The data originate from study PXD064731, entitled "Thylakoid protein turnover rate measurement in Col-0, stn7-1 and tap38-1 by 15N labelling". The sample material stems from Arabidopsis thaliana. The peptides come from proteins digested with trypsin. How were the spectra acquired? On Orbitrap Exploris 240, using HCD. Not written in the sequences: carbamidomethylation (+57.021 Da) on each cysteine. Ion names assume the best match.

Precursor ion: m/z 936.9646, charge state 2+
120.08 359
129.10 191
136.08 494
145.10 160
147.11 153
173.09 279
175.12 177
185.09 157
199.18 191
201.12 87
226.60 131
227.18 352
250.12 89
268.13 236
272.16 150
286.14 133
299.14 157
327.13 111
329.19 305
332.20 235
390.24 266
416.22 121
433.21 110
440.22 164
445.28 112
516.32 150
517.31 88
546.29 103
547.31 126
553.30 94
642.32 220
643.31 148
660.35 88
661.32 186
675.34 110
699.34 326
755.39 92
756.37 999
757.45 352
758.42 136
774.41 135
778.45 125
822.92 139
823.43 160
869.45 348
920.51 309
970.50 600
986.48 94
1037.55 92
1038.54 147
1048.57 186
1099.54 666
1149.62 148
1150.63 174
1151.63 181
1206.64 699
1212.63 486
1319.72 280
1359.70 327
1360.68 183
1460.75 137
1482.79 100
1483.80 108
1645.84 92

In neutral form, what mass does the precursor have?
1871.915 Da. Working: subtract the proton mass 1.00728 from the m/z, then multiply by 2.

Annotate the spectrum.
y1 +R at 175.12; y3 +PG at 329.19; y6 +PES at 642.32; y7 +G at 699.34; y8 +G at 756.37; y9 +L at 869.45; y10 +T at 970.50; y11 +E at 1099.54; y12 +L at 1212.63; y13 +F at 1359.70; y14 +T at 1460.75; y16++ +PS at 822.92; b6 at 661.32; b7 +L at 774.41; b6-H2O at 643.31; b9-H2O at 986.48; a2 at 201.12; int. PS at 185.09; int. PST-H2O at 268.13; int. PST at 286.14; int. PSTF at 433.21; int. PSTFL at 546.29; int. PSTFLE at 675.34; F immonium at 120.08; y16++ M+1 at 823.43

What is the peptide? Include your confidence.
IDPSTFLETLGGPESPGR
Certainty: 90%
Probably co-isolated: TAVATDTILNQQGQNVICVYVAIGQK (3+), giving y1 at 147.11; b2 at 173.09; b3 at 272.16; y3 at 332.20; y4 at 445.28; y5 at 516.32; y7 at 778.45; y9 at 1037.55; y10 at 1150.63